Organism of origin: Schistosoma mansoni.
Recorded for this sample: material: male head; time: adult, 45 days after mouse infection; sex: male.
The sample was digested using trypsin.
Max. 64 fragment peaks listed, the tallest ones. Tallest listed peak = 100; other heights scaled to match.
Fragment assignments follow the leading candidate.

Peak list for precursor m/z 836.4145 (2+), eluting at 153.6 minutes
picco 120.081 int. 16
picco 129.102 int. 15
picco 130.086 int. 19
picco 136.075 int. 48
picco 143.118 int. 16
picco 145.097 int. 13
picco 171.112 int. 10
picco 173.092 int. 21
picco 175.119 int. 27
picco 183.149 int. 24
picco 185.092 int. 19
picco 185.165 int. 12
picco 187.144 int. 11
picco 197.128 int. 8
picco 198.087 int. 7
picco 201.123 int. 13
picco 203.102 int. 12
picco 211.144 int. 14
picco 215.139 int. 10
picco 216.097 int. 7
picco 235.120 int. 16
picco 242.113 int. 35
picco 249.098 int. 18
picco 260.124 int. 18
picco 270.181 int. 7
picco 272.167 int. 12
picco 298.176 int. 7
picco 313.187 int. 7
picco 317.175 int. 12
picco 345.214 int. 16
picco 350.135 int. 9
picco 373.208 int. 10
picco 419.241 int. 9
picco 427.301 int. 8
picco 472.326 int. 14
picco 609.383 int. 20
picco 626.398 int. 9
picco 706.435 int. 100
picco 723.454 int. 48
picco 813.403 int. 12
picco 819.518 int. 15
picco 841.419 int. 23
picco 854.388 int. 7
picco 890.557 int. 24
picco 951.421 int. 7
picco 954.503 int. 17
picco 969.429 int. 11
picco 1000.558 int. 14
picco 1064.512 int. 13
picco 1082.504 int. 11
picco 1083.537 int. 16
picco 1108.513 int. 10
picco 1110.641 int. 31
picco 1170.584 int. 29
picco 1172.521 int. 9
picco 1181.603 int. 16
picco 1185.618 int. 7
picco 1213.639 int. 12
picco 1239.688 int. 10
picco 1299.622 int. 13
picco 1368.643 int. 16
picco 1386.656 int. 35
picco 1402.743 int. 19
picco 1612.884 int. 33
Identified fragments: 120.081 Imm-F, 136.075 Imm-Y, 145.097 a2, 173.092 b2, 175.119 y1, 345.214 a4, 373.208 b4, 813.403 b8-H2O, 841.419 y6, 954.503 y7, 1083.537 y8, 1170.584 y9, 1299.622 y10, 1386.656 y11
Peptide call: TALSESEIFNYLER (prob. 99%)
Modifications: none
Precursor mass error: -0.4 ppm
Share of listed intensity explained: 27%
Precursor neutral mass: 1670.814 Da
Stretches of unproven order: T1-A2, F9-E13